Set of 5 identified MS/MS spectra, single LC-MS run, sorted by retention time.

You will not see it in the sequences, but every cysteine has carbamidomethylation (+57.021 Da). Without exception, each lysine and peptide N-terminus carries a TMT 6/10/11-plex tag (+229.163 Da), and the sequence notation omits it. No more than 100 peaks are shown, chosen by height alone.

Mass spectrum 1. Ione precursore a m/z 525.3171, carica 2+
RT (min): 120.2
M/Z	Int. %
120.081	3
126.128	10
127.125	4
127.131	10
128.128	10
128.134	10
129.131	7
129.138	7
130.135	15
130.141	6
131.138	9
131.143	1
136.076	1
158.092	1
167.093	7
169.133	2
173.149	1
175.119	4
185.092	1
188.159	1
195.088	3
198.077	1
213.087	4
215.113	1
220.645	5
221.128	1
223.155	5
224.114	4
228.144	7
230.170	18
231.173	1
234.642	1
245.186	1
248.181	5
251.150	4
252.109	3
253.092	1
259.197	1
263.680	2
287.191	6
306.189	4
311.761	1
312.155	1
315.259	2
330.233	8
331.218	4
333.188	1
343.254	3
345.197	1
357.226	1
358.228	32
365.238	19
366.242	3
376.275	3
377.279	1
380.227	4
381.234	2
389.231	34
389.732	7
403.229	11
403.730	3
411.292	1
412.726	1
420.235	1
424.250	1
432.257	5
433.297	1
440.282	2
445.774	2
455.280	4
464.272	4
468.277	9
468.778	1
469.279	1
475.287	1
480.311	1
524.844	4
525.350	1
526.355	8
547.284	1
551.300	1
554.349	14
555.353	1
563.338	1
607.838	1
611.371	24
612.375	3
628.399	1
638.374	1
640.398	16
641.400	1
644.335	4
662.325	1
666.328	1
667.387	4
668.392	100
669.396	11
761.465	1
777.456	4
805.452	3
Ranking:
* GAPVGGHIL (prob. 99%)
PTMs: only the fixed ones; Chemical formula: C45[13C]4H81N12[15N]O12; Share of listed intensity explained: 67%; Backbone bonds with an ion: 7 of 8; Protein: Unconventional myosin-Ic (MYO1C, O00159); Location: 210-218; Organism: Homo sapiens
Matched peaks: 245.186 [y2] | 287.191 [b1] | 358.228 [b2] | 455.280 [b3] | 554.349 [b4] | 611.371 [b5] | 668.392 [b6] | 805.452 [b7] | 403.229 [b7^2+] | 259.197 [a1] | 330.233 [a2] | 526.355 [a4] | 640.398 [a6] | 777.456 [a7] | 167.093 [internal-GH-CO] | 195.088 [internal-GH] | 223.155 [internal-HI-CO] | 251.150 [internal-HI] | 252.109 [internal-GGH] | 230.170 [whole tag] | 126.128 [reporter] | 127.125 [reporter] | 127.131 [reporter] | 128.128 [reporter] | 128.134 [reporter] | 129.131 [reporter] | 129.138 [reporter] | 130.135 [reporter] | 130.141 [reporter] | 131.138 [reporter] | 131.143 [reporter] | 231.173 [whole tag M+1] | 403.730 [b7^2+ M+1] | 555.353 [b4 M+1] | 612.375 [b5 M+1] | 641.400 [a6 M+1] | 669.396 [b6 M+1]

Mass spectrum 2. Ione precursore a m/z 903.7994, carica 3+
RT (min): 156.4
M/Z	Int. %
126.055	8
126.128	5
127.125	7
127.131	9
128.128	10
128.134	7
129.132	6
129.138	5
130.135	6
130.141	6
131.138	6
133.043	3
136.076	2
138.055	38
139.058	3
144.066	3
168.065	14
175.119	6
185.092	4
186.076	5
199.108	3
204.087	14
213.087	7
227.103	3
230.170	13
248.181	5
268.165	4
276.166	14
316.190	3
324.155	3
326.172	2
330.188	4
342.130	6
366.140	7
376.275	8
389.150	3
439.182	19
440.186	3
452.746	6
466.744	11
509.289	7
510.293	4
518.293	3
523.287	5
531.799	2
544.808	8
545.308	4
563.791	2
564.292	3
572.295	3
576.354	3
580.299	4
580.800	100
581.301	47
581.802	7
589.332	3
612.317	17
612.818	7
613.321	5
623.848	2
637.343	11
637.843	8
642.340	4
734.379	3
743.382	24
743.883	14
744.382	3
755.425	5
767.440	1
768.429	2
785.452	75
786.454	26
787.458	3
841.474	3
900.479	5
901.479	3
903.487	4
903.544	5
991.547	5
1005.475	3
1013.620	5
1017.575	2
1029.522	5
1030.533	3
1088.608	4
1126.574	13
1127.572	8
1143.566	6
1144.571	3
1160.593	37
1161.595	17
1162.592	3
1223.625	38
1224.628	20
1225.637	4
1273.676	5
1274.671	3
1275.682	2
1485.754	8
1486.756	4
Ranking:
* GRSELCLDLPDPPEDPVALETR via the M+1 peak (prob. 99%)
PTMs: only the fixed ones; Chemical formula: C113[13C]4H191N30[15N]O40S; Share of listed intensity explained: 81%; Backbone bonds with an ion: 14 of 21; Protein: KN motif and ankyrin repeat domain-containing protein 2 (KANK2, Q63ZY3); Location: 244-265; Organism: Homo sapiens
Matched peaks: 175.119 [y1] | 276.166 [y2] | 518.293 [y4] | 589.332 [y5] | 785.452 [y7] | 900.479 [y8] | 1029.522 [y9] | 1126.574 [y10] | 563.791 [y10^2+] | 1223.625 [y11] | 612.317 [y11^2+] | 330.188 [b4^2+] | 466.744 [b6^2+] | 523.287 [b7^2+] | 1160.593 [b8] | 580.800 [b8^2+] | 1273.676 [b9] | 637.343 [b9^2+] | 1485.754 [b11] | 743.382 [b11^2+] | 767.440 [y7-H2O] | 768.429 [y7-NH3] | 642.340 [b4-NH3] | 755.425 [b5-NH3] | 1143.566 [b8-NH3] | 734.379 [b11-H2O^2+] | 185.092 [internal-PD-CO] | 199.108 [internal-PE-CO] | 213.087 [internal-PD] | 227.103 [internal-PE] | 268.165 [internal-PVA] | 324.155 [internal-PPE] | 326.172 [internal-DLP] | 342.130 [internal-PED] | 389.150 [internal-CLD] | 439.182 [internal-DPPE] | 510.293 [internal-PVALE] | 133.043 [immonium C(cam)] | 230.170 [whole tag] | 126.128 [reporter] | 127.125 [reporter] | 127.131 [reporter] | 128.128 [reporter] | 128.134 [reporter] | 129.132 [reporter] | 129.138 [reporter] | 130.135 [reporter] | 130.141 [reporter] | 131.138 [reporter] | 440.186 [internal-DPPE M+1] | 564.292 [y10^2+ M+1] | 581.301 [b8^2+ M+1] | 581.802 [b8^2+ M+2] | 612.818 [y11^2+ M+1] | 613.321 [y11^2+ M+2] | 637.843 [b9^2+ M+1] | 743.883 [b11^2+ M+1] | 744.382 [b11^2+ M+2] | 786.454 [y7 M+1] | 787.458 [y7 M+2] | 901.479 [y8 M+1] | 1030.533 [y9 M+1] | 1127.572 [y10 M+1] | 1144.571 [b8-NH3 M+1] | 1161.595 [b8 M+1] | 1162.592 [b8 M+2] | 1224.628 [y11 M+1] | 1225.637 [y11 M+2] | 1274.671 [b9 M+1] | 1275.682 [b9 M+2] | 1486.756 [b11 M+1]

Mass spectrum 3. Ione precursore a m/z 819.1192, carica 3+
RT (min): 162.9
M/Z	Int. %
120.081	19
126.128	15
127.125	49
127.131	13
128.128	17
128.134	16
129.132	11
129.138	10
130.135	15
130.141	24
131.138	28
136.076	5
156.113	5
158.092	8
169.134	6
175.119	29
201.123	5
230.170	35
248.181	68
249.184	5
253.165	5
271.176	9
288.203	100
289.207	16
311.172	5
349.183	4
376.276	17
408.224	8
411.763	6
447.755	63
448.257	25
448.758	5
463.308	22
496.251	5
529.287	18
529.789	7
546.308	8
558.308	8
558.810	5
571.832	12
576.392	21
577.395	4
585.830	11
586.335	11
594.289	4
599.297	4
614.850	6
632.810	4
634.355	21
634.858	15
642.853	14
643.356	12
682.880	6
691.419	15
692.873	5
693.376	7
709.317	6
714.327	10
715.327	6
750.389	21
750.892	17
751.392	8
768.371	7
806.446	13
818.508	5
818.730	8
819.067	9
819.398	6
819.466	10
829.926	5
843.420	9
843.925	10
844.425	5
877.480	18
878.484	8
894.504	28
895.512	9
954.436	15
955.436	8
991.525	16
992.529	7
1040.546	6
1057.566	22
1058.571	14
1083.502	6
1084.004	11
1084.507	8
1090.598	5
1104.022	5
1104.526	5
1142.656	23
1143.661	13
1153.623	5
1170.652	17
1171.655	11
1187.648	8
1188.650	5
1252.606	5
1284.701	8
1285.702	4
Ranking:
* FVRFDYIPPVNADDLSK via the M+1 peak (prob. 99%)
PTMs: only the fixed ones; Chemical formula: C109[13C]8H178N24[15N]2O31; Share of listed intensity explained: 61%; Backbone bonds with an ion: 13 of 16; Protein: Thrombospondin-2 (THBS2, P35442); Location: 57-73; Organism: Homo sapiens
Matched peaks: 376.276 [y1] | 463.308 [y2] | 576.392 [y3] | 691.419 [y4] | 806.446 [y5] | 877.480 [y6] | 991.525 [y7] | 1090.598 [y8] | 1187.648 [y9] | 1284.701 [y10] | 642.853 [y10^2+] | 693.376 [y16^3+] | 894.504 [b5] | 447.755 [b5^2+] | 1057.566 [b6] | 529.287 [b6^2+] | 1170.652 [b7] | 585.830 [b7^2+] | 634.355 [b8^2+] | 682.880 [b9^2+] | 829.926 [y13-NH3^2+] | 1040.546 [b6-NH3] | 1153.623 [b7-NH3] | 1142.656 [a7] | 311.172 [internal-PVN] | 408.224 [internal-PPVN] | 594.289 [internal-PPVNAD] | 120.081 [immonium F] | 136.076 [immonium Y] | 230.170 [whole tag] | 126.128 [reporter] | 127.125 [reporter] | 127.131 [reporter] | 128.128 [reporter] | 128.134 [reporter] | 129.132 [reporter] | 129.138 [reporter] | 130.135 [reporter] | 130.141 [reporter] | 131.138 [reporter] | 448.257 [b5^2+ M+1] | 448.758 [b5^2+ M+2] | 529.789 [b6^2+ M+1] | 577.395 [y3 M+1] | 586.335 [b7^2+ M+1] | 634.858 [b8^2+ M+1] | 643.356 [y10^2+ M+1] | 878.484 [y6 M+1] | 895.512 [b5 M+1] | 992.529 [y7 M+1] | 1058.571 [b6 M+1] | 1143.661 [a7 M+1] | 1171.655 [b7 M+1] | 1188.650 [y9 M+1] | 1285.702 [y10 M+1]

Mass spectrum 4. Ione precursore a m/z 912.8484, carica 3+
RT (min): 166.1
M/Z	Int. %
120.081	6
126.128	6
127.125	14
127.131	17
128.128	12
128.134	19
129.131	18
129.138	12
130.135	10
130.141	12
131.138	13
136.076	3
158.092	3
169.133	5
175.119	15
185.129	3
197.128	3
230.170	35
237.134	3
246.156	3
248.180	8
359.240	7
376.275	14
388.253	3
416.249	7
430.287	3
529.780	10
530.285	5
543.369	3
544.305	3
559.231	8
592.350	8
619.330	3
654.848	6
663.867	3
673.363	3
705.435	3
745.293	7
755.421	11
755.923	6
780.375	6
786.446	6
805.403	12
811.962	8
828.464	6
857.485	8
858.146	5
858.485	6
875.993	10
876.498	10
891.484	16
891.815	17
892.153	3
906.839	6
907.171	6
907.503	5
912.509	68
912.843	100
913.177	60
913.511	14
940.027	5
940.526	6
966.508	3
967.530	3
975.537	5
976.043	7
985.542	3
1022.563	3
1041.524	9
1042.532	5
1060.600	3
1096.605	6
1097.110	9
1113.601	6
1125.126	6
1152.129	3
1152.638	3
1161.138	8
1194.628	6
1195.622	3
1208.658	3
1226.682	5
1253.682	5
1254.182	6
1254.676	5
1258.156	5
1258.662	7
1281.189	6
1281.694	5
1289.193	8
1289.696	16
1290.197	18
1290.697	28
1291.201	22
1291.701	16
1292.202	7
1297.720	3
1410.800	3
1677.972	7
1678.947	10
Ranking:
* WQSSSPRPVALALQQALGQELAR via the M+1 peak (prob. 99%)
PTMs: only the fixed ones; Chemical formula: C118[13C]4H200N35[15N]O35; Share of listed intensity explained: 68%; Backbone bonds with an ion: 16 of 22; Protein: Integrator complex subunit 1 (INTS1, Q8N201); Location: 1368-1390; Organism: Homo sapiens
Matched peaks: 175.119 [y1] | 246.156 [y2] | 359.240 [y3] | 673.363 [y6] | 786.446 [y7] | 857.485 [y8] | 985.542 [y9] | 1113.601 [y10] | 1226.682 [y11] | 1297.720 [y12] | 1410.800 [y13] | 1677.972 [y16] | 1096.605 [y21^2+] | 416.249 [b1] | 544.305 [b2] | 805.403 [b5] | 529.780 [b7^2+] | 755.421 [b12^2+] | 811.962 [b13^2+] | 875.993 [b14^2+] | 940.027 [b15^2+] | 975.537 [b16^2+] | 1060.600 [b18^2+] | 158.092 [y1-NH3] | 967.530 [y9-H2O] | 1152.129 [y22-NH3^2+] | 1041.524 [b7-NH3] | 619.330 [b9-NH3^2+] | 654.848 [b10-NH3^2+] | 388.253 [a1] | 906.839 [precursor-NH3^3+] | 912.509 [precursor^3+] | 169.133 [internal-PV-CO] | 185.129 [internal-AL] | 197.128 [internal-PV] | 230.170 [whole tag] | 126.128 [reporter] | 127.125 [reporter] | 127.131 [reporter] | 128.128 [reporter] | 128.134 [reporter] | 129.131 [reporter] | 129.138 [reporter] | 130.135 [reporter] | 130.141 [reporter] | 131.138 [reporter] | 530.285 [b7^2+ M+1] | 755.923 [b12^2+ M+1] | 858.485 [y8 M+1] | 876.498 [b14^2+ M+1] | 907.171 [precursor-NH3^3+ M+1] | 907.503 [precursor-NH3^3+ M+2] | 912.843 [precursor^3+ M+1] | 913.177 [precursor^3+ M+2] | 913.511 [precursor^3+ M+3] | 940.526 [b15^2+ M+1] | 976.043 [b16^2+ M+1] | 1042.532 [b7-NH3 M+1] | 1097.110 [y21^2+ M+1] | 1152.638 [y22-NH3^2+ M+1]

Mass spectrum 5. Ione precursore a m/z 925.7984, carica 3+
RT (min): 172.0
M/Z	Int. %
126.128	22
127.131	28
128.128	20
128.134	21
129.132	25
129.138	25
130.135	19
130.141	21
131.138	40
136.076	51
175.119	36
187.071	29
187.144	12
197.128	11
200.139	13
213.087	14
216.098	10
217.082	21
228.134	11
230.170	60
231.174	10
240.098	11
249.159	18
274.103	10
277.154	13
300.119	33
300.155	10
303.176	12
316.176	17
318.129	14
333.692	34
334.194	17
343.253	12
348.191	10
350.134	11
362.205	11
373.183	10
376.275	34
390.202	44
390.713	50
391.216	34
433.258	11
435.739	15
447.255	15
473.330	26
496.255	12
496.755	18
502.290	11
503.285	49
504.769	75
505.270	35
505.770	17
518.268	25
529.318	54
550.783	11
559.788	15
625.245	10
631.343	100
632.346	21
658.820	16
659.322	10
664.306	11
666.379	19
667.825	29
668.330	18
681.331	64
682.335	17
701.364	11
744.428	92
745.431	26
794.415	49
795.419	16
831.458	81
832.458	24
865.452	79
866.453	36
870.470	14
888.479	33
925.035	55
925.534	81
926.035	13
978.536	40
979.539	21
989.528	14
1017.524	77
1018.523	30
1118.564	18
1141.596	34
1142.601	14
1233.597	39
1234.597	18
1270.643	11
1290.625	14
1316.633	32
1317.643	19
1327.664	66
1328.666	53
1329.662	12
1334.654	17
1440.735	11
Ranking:
* CIQLSGETDTIGEYIALYQSQR via the M+1 peak (prob. 99%)
PTMs: only the fixed ones; Chemical formula: C117[13C]4H193N30[15N]O41S; Share of listed intensity explained: 69%; Backbone bonds with an ion: 20 of 21; Protein: Golgin subfamily A member 2 (GOLGA2, Q08379); Location: 833-854; Organism: Homo sapiens
Matched peaks: 175.119 [y1] | 303.176 [y2] | 518.268 [y4] | 681.331 [y5] | 794.415 [y6] | 865.452 [y7] | 978.536 [y8] | 1141.596 [y9] | 1270.643 [y10] | 1327.664 [y11] | 1440.735 [y12] | 390.202 [b1] | 503.285 [b2] | 631.343 [b3] | 744.428 [b4] | 831.458 [b5] | 888.479 [b6] | 1017.524 [b7] | 1118.564 [b8] | 1233.597 [b9] | 1334.654 [b10] | 373.183 [y3-NH3] | 664.306 [y5-NH3] | 870.470 [b6-H2O] | 1316.633 [b10-H2O] | 362.205 [a1] | 989.528 [a7] | 187.071 [internal-GE] | 216.098 [internal-QS] | 217.082 [internal-TD] | 249.159 [internal-YI-CO] | 274.103 [internal-SGE] | 277.154 [internal-YI] | 300.119 [internal-TDT-H2O] | 300.155 [internal-IGE] | 318.129 [internal-TDT] | 348.191 [internal-YIA] | 350.134 [internal-GEY] | 136.076 [immonium Y] | 230.170 [whole tag] | 126.128 [reporter] | 127.131 [reporter] | 128.128 [reporter] | 128.134 [reporter] | 129.132 [reporter] | 129.138 [reporter] | 130.135 [reporter] | 130.141 [reporter] | 131.138 [reporter] | 231.174 [whole tag M+1] | 632.346 [b3 M+1] | 682.335 [y5 M+1] | 745.431 [b4 M+1] | 795.419 [y6 M+1] | 832.458 [b5 M+1] | 866.453 [y7 M+1] | 979.539 [y8 M+1] | 1018.523 [b7 M+1] | 1142.601 [y9 M+1] | 1234.597 [b9 M+1] | 1317.643 [b10-H2O M+1] | 1328.666 [y11 M+1] | 1329.662 [y11 M+2]

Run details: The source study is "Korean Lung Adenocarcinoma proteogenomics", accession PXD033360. The sample is from Homo sapiens. The peptides come from proteins digested with trypsin. The peptide ions were fragmented by HCD; the mass spectrometer was Q Exactive.